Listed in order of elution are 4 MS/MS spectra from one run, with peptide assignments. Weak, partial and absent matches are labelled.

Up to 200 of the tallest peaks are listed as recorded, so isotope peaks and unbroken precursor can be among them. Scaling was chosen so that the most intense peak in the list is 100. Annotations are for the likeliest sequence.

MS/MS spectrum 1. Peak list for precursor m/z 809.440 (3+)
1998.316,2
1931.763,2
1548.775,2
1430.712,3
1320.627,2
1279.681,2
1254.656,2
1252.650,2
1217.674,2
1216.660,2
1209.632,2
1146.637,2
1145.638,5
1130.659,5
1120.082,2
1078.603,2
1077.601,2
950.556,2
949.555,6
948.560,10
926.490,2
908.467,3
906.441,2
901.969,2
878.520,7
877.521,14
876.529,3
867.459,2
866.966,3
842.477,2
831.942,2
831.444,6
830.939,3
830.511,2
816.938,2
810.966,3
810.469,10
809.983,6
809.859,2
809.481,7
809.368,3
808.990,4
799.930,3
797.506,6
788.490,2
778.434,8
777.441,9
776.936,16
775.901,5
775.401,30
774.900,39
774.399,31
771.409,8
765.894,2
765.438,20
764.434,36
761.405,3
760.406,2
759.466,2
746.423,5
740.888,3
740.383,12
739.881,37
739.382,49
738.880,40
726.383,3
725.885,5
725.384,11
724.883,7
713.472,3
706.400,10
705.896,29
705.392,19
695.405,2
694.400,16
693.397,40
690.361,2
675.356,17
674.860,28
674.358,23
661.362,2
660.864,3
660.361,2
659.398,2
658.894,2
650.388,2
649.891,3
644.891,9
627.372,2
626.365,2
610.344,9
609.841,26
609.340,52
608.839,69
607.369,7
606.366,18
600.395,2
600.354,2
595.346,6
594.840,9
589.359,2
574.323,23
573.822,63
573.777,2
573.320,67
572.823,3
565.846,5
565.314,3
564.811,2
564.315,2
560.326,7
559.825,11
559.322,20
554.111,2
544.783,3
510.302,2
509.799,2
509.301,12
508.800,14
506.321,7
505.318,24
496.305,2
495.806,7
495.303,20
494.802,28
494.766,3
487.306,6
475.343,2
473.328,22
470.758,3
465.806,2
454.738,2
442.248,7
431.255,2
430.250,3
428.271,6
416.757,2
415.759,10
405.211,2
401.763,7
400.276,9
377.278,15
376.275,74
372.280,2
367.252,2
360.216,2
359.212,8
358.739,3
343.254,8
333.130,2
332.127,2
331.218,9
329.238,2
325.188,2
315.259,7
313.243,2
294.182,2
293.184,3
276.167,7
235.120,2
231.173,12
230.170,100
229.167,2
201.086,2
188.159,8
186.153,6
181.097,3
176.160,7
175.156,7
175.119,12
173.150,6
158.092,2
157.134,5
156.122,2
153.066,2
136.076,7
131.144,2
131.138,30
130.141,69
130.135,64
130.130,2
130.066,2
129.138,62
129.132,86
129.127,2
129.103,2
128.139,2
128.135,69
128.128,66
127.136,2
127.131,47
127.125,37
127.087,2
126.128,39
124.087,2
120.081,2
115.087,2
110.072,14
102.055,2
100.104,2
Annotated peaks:
376.275: y1 +K(tmt)
505.318: y2 +E
606.366: y3 +T
693.397: y4 +S
764.434: y5 +A
877.521: y6 +L
948.560: y7 +A
1077.601: y8 +E
1279.681: y10 +AM
359.212: b1 +(tmt)-E
358.739: b2^2 +K(tmt)
830.511: b3 +N
415.759: b3^2
508.800: b4^2 +W
1145.638: b5 +E
573.320: b5^2
1216.660: b6 +A
608.839: b6^2
674.358: b7^2 +M
738.880: b8^2 +E
774.399: b9^2 +A
830.939: b10^2 +L
487.306: y2-H2O
746.423: y5-H2O
564.315: b5-H2O^2
564.811: b5-NH3^2
331.218: a1
201.086: internal EA
332.127: internal EAM
102.055: E immonium
230.170: tag ion
126.128: tag reporter
127.125: tag reporter
127.131: tag reporter
127.136: tag reporter
128.128: tag reporter
128.135: tag reporter
128.139: tag reporter
129.127: tag reporter
129.132: tag reporter
129.138: tag reporter
130.130: tag reporter
130.135: tag reporter
130.141: tag reporter
131.138: tag reporter
131.144: tag reporter
231.173: tag ion M+1
360.216: b1 M+1
377.278: y1 M+1
506.321: y2 M+1
509.301: b4^2 M+1
509.799: b4^2 M+2
510.302: b4^2 M+3
565.314: b5-NH3^2 M+1
573.822: b5^2 M+1
574.323: b5^2 M+2
607.369: y3 M+1
609.340: b6^2 M+1
609.841: b6^2 M+2
610.344: b6^2 M+3
674.860: b7^2 M+1
675.356: b7^2 M+2
694.400: y4 M+1
695.405: y4 M+2
739.382: b8^2 M+1
739.881: b8^2 M+2
740.383: b8^2 M+3
765.438: y5 M+1
774.900: b9^2 M+1
775.401: b9^2 M+2
775.901: b9^2 M+3
831.444: b10^2 M+1
831.942: b10^2 M+2
878.520: y6 M+1
949.555: y7 M+1
950.556: y7 M+2
1078.603: y8 M+1
1146.637: b5 M+1
1217.674: b6 M+1
Likeliest peptide: (tmt)-EK(tmt)NWEAMEALASTEK(tmt) selected as M+2 [0.99]

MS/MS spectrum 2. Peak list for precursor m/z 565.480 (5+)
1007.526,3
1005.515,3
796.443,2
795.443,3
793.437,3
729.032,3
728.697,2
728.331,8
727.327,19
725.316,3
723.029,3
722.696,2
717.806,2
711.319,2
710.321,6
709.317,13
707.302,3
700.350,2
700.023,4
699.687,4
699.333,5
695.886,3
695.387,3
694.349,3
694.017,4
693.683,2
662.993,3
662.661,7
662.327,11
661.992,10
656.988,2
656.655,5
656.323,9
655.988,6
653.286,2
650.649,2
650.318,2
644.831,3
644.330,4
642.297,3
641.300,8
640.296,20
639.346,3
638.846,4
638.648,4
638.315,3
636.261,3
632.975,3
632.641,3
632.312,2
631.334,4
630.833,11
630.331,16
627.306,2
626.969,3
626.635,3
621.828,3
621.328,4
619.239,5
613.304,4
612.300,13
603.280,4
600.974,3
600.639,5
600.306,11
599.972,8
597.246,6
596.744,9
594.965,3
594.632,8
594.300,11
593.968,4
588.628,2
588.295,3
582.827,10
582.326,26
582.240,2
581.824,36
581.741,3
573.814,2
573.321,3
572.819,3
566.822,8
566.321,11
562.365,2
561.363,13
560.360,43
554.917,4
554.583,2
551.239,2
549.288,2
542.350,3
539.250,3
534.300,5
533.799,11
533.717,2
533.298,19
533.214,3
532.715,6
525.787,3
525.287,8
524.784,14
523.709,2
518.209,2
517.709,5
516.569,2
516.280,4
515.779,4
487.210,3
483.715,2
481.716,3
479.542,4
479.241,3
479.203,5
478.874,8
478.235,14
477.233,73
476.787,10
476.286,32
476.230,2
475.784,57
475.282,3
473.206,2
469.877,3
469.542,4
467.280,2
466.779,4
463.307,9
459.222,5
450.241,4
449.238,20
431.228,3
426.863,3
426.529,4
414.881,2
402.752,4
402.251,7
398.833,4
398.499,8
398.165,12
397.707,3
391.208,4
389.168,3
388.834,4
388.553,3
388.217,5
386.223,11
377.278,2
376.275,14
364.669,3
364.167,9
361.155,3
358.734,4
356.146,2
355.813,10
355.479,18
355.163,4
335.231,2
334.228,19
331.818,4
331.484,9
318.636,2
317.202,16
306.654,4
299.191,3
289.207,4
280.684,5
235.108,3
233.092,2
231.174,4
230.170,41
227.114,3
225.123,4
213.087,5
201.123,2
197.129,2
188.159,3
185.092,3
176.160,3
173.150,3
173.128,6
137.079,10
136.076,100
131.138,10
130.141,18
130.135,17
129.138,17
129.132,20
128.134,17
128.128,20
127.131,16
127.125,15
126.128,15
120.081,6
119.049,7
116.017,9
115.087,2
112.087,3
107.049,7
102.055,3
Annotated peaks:
376.275: y1 +K(tmt)
463.307: y2 +S
560.360: y3 +P
280.684: y3^2
358.734: y4^2 +R
402.251: y5^2 +S
475.784: y6^2 +F
533.298: y7^2 +D
581.824: y8^2 +P
388.217: y8^3
638.846: y9^2 +N
695.387: y10^2 +L
638.315: y14^3
661.992: y15^3 +A
699.687: y16^3 +L
728.697: y17^3 +S
317.202: b1 +(tmt)-S
477.233: b2 +C(cam)
640.296: b3 +Y
727.327: b4 +S
542.350: y3-H2O
466.779: y6-H2O^2
524.784: y7-NH3^2
572.819: y8-H2O^2
630.331: y9-NH3^2
459.222: b2-H2O
709.317: b4-H2O
289.207: a1
449.238: a2
612.300: a3
699.333: a4
173.128: internal SL-CO
185.092: internal PS
201.123: internal SL
213.087: internal PD
235.108: internal FS
391.208: internal FSR
102.055: E immonium
112.087: R-NH3 immonium
120.081: F immonium
136.076: Y immonium
230.170: tag ion
126.128: tag reporter
127.125: tag reporter
127.131: tag reporter
128.128: tag reporter
128.134: tag reporter
129.132: tag reporter
129.138: tag reporter
130.135: tag reporter
130.141: tag reporter
131.138: tag reporter
137.079: Y immonium M+1
231.174: tag ion M+1
377.278: y1 M+1
388.553: y8^3 M+1
402.752: y5^2 M+1
450.241: a2 M+1
467.280: y6-H2O^2 M+1
476.286: y6^2 M+1
476.787: y6^2 M+2
478.235: b2 M+1
479.241: b2 M+2
525.287: y7-NH3^2 M+1
525.787: y7-NH3^2 M+2
533.799: y7^2 M+1
534.300: y7^2 M+2
561.363: y3 M+1
562.365: y3 M+2
573.321: y8-H2O^2 M+1
582.326: y8^2 M+1
582.827: y8^2 M+2
613.304: a3 M+1
630.833: y9-NH3^2 M+1
631.334: y9-NH3^2 M+2
638.648: y14^3 M+1
639.346: y9^2 M+1
641.300: b3 M+1
662.327: y15^3 M+1
662.661: y15^3 M+2
662.993: y15^3 M+3
695.886: y10^2 M+1
700.023: y16^3 M+1
710.321: b4-H2O M+1
711.319: b4-H2O M+2
728.331: b4 M+1
729.032: y17^3 M+1
Likeliest peptide: (tmt)-SC(cam)YSLADQLELNPDFSRPSK(tmt) with a calcium ion in place of two protons (+37.947 Da) (unlocalised) [0.90]

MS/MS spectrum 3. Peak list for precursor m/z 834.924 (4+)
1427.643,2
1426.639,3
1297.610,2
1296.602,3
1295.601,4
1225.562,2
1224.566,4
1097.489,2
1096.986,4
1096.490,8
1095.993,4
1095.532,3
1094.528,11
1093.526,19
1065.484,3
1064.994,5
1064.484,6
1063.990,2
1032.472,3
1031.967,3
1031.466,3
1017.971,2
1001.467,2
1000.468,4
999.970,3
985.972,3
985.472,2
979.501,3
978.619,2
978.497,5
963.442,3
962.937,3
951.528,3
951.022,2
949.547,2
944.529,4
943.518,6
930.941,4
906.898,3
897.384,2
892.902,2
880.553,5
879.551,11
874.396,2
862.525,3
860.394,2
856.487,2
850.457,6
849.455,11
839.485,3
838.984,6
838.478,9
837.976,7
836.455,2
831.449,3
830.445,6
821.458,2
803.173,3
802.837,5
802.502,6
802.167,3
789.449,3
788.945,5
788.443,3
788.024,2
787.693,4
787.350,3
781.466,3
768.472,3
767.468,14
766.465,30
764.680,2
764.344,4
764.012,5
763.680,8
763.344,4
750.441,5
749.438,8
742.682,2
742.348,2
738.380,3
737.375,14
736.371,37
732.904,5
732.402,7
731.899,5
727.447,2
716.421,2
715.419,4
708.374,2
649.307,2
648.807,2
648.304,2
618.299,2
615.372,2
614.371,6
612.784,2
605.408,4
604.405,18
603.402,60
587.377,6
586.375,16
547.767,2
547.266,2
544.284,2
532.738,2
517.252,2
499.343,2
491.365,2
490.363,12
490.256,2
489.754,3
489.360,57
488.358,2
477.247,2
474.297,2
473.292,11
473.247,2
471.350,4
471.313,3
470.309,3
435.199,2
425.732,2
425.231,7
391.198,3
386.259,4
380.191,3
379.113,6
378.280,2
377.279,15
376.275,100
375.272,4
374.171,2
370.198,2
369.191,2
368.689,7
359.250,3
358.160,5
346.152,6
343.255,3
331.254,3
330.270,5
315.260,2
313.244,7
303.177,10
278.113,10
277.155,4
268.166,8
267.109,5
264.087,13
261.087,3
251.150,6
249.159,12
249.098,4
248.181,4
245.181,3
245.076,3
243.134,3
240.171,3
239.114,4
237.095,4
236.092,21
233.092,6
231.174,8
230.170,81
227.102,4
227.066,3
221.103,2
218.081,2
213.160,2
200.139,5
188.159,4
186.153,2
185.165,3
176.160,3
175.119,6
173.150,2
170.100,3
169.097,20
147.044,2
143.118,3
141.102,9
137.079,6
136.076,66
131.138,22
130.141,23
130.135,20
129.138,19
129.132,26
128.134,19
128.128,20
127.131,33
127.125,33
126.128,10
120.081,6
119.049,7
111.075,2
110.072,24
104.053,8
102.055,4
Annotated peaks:
376.275: y1 +K(tmt)
489.360: y2 +L
245.181: y2^2
603.402: y3 +N
766.465: y4 +Y
879.551: y5 +L
978.619: y6 +V
736.371: b3 +(tmt)-YDK(succ)
368.689: b3^2
849.455: b4 +I
425.231: b4^2
978.497: b5 +E
489.754: b5^2
1093.526: b6 +D
547.266: b6^2
1224.566: b7 +M
612.784: b7^2
1295.601: b8 +A
648.304: b8^2
1426.639: b9 +M
962.937: b13^2
1031.466: b14^2 +H
1095.993: b15^2 +E
763.344: b16^3 +P
359.250: y1-NH3
471.350: y2-H2O
586.375: y3-NH3
749.438: y4-NH3
862.525: y5-NH3
897.384: b12-H2O^2
708.374: a3
821.458: a4
141.102: internal PA-CO
169.097: internal PA
185.165: internal VL-CO
213.160: internal VL
221.103: internal TH-H2O
227.066: internal ED-H2O
227.102: internal EP
239.114: internal TH
243.134: internal IE
245.076: internal ED
249.098: internal HE-H2O
249.159: internal LY-CO
251.150: internal HL
267.109: internal HE
268.166: internal PAV
277.155: internal LY
278.113: internal YN
358.160: internal IED
380.191: internal LHE
391.198: internal LYN
435.199: internal HEPA
477.247: internal LHEP
517.252: internal HLHE
102.055: E immonium
104.053: M immonium
110.072: H immonium
136.076: Y immonium
230.170: tag ion
126.128: tag reporter
127.125: tag reporter
127.131: tag reporter
128.128: tag reporter
128.134: tag reporter
129.132: tag reporter
129.138: tag reporter
130.135: tag reporter
130.141: tag reporter
131.138: tag reporter
111.075: H immonium M+1
137.079: Y immonium M+1
170.100: internal PA M+1
231.174: tag ion M+1
369.191: b3^2 M+1
377.279: y1 M+1
378.280: y1 M+2
425.732: b4^2 M+1
490.256: b5^2 M+1
490.363: y2 M+1
491.365: y2 M+2
547.767: b6^2 M+1
587.377: y3-NH3 M+1
604.405: y3 M+1
605.408: y3 M+2
648.807: b8^2 M+1
649.307: b8^2 M+2
737.375: b3 M+1
738.380: b3 M+2
750.441: y4-NH3 M+1
763.680: b16^3 M+1
764.012: b16^3 M+2
764.344: b16^3 M+3
767.468: y4 M+1
768.472: y4 M+2
850.457: b4 M+1
880.553: y5 M+1
963.442: b13^2 M+1
979.501: b5 M+1
1031.967: b14^2 M+1
1032.472: b14^2 M+2
1094.528: b6 M+1
1095.532: b6 M+2
1096.490: b15^2 M+1
1096.986: b15^2 M+2
1097.489: b15^2 M+3
1225.562: b7 M+1
1296.602: b8 M+1
1297.610: b8 M+2
1427.643: b9 M+1
Likeliest peptide: (tmt)-YDK(succ)IEDMAMM(ox)THLHEPAVLYNLK(tmt) [0.75]; else (tmt)-YDK(succ)IEDMAM(ox)MTHLHEPAVLYNLK(tmt) [0.10]
Same sequence; the site is what is uncertain.

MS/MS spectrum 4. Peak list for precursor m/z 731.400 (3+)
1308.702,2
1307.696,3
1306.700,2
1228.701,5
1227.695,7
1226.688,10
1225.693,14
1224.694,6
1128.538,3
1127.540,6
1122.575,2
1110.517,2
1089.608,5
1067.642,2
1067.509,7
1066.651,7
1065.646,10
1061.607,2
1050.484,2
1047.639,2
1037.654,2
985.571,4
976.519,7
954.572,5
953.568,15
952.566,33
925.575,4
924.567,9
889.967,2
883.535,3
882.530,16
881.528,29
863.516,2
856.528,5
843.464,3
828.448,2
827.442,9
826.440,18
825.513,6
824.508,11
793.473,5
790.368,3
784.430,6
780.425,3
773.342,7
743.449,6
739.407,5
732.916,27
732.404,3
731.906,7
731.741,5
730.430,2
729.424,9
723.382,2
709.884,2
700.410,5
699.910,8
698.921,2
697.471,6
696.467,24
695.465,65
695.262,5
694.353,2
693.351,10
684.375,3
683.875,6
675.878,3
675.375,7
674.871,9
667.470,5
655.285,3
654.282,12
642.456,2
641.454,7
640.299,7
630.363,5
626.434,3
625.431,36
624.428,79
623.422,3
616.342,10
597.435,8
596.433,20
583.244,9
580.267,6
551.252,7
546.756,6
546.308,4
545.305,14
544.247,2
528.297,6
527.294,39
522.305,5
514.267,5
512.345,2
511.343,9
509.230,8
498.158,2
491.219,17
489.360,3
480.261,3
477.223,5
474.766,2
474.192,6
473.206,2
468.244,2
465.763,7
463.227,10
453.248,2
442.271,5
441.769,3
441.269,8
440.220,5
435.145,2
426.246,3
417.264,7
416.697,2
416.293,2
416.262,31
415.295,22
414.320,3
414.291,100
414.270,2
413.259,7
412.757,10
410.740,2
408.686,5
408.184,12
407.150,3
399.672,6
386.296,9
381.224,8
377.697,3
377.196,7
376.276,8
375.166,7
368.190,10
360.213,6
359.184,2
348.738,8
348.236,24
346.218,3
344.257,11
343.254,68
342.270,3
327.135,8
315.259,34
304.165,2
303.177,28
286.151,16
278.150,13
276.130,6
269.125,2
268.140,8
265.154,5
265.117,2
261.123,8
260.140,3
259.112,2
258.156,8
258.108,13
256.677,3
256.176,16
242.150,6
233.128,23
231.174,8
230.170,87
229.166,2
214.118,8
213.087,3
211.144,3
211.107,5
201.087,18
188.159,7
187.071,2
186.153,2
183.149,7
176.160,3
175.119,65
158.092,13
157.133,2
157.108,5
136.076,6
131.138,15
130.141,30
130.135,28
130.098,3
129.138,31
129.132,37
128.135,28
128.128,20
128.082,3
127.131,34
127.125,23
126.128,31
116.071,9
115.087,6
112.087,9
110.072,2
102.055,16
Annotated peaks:
175.119: y1 +R
303.177: y2 +Q
416.262: y3 +L
640.299: y5 +AE(al)
377.196: y6^2 +L
1127.540: y9 +PYN
343.254: b1 +(tmt)-I
414.291: b2 +A
511.343: b3 +P
624.428: b4 +L
695.465: b5 +A
824.508: b6 +E
881.528: b7 +G
952.566: b8 +A
1065.646: b9 +L
157.108: y1-H2O
158.092: y1-NH3
286.151: y2-NH3
551.252: y4-H2O
276.130: y4-H2O^2
368.190: y6-H2O^2
1110.517: y9-NH3
863.516: b7-H2O
1047.639: b9-H2O
315.259: a1
386.296: a2
596.433: a4
667.470: a5
924.567: a8
1037.654: a9
183.149: internal PL-CO
187.071: internal EG
201.087: internal AE
211.144: internal PL
233.128: internal PY-CO
242.150: internal LQ
258.108: internal AEG
261.123: internal PY
375.166: internal PYN
468.244: internal PLAEG
102.055: E immonium
112.087: R-NH3 immonium
136.076: Y immonium
230.170: tag ion
126.128: tag reporter
127.125: tag reporter
127.131: tag reporter
128.128: tag reporter
128.135: tag reporter
129.132: tag reporter
129.138: tag reporter
130.135: tag reporter
130.141: tag reporter
131.138: tag reporter
231.174: tag ion M+1
259.112: internal AEG M+1
344.257: b1 M+1
377.697: y6^2 M+1
415.295: b2 M+1
417.264: y3 M+1
512.345: b3 M+1
597.435: a4 M+1
625.431: b4 M+1
626.434: b4 M+2
696.467: b5 M+1
697.471: b5 M+2
825.513: b6 M+1
882.530: b7 M+1
883.535: b7 M+2
925.575: a8 M+1
953.568: b8 M+1
954.572: b8 M+2
1066.651: b9 M+1
1128.538: y9 M+1
Likeliest peptide: (tmt)-IAPLAEGALPYNLAELQR + an aluminium ion in place of three protons (+23.958 Da) (site open) [0.90]

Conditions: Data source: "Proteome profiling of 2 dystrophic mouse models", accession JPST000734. Species: Mus musculus. Cleaved with trypsin. Spectra from Q Exactive, fragmentation method HCD.